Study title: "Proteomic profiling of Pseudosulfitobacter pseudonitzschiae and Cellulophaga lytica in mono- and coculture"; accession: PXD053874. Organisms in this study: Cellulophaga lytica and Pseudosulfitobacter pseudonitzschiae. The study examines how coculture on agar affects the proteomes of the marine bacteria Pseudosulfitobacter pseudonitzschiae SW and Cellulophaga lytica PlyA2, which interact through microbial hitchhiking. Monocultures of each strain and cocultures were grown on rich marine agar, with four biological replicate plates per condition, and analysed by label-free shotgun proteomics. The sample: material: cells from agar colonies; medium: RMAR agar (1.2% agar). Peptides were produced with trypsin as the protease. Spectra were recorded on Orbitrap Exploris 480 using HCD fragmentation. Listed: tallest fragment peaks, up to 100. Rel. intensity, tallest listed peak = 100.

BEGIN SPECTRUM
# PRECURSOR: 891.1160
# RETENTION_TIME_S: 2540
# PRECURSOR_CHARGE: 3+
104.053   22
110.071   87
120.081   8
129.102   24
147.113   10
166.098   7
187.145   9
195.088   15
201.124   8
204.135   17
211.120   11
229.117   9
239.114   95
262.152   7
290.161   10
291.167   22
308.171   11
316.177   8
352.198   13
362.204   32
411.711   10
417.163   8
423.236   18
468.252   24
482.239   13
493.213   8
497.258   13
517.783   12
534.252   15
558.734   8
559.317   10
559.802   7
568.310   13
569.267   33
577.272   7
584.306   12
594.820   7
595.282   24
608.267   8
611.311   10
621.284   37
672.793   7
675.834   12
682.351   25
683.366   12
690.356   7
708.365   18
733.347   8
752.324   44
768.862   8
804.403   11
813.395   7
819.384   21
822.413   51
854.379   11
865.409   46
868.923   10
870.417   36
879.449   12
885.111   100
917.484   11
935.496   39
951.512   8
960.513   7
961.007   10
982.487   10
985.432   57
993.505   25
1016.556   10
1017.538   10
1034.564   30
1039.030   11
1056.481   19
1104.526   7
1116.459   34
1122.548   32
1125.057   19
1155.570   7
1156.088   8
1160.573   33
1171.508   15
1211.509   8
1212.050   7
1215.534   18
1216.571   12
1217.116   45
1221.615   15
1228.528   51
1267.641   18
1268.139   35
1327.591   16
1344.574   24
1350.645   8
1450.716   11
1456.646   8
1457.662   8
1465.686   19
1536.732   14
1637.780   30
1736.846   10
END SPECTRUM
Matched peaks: 104.053 (M immonium), 110.071 (H immonium), 129.102 (y1-H2O), 147.113 (y1), 201.124 (internal VT), 204.135 (y2), 211.120 (a2), 229.117 (internal DI), 239.114 (b2), 291.167 (y3), 352.198 (b3), 362.204 (y4), 411.711 (b8^2), 417.163 (internal TADE), 423.236 (b4), 468.252 (b9^2), 497.258 (y10^2), 517.783 (b10^2), 534.252 (y6), 559.802 (b11-NH3^2), 568.310 (b11^2), 577.272 (b6-H2O), 594.820 (b12-H2O^2), 595.282 (b6), 611.311 (y12^2), 621.284 (y7), 675.834 (y13^2), 690.356 (b7-H2O), 708.365 (b7), 733.347 (y14^2), 752.324 (y8), 768.862 (y15^2), 804.403 (b8-H2O), 819.384 (y16^2), 822.413 (b8), 865.409 (y9), 868.923 (y17^2), 885.111 (precursor-H2O^3), 917.484 (b9-H2O), 935.496 (b9), 951.512 (b18-H2O^2), 960.513 (b18^2), 961.007 (b18^2 M+1), 982.487 (y19^2), 993.505 (y10), 1016.556 (b10-H2O), 1017.538 (b10-NH3), 1034.564 (b10), 1039.030 (y20^2), 1122.548 (y11), 1125.057 (y22^2), 1155.570 (b22^2), 1160.573 (y23^2), 1217.116 (y24^2), 1221.615 (y12), 1267.641 (y25^2), 1268.139 (y25^2 M+1), 1450.716 (b14), 1465.686 (y14), 1536.732 (y15), 1637.780 (y16), 1736.846 (y17)
Best hit: HTIAGDINLVTADEVEKLMSGDASGK
Confidence: near certain
Modified residues: none; Calculated monoisotopic mass: 2670.3171 Da; Mass error: +3.4 ppm; Cleavages seen: 23 of 25; Neutral mass: 2670.326 Da; Stretches of unproven order: G5-D6, G21-D22
Probable co-eluting peptide: ERNYFGSMMVEVGDADGMISGYSR/3 at m/z 891.06, with 262.152 (y2), 482.239 (y4), 569.267 (y5), 682.351 (y6), 813.395 (y7), 854.379 (b7), 870.417 (y8), 1056.481 (y10), 1116.459 (b9), 1171.508 (y11), 1215.534 (b10), 1228.528 (y12), 1327.591 (y13), 1344.574 (b11), 1456.646 (y14)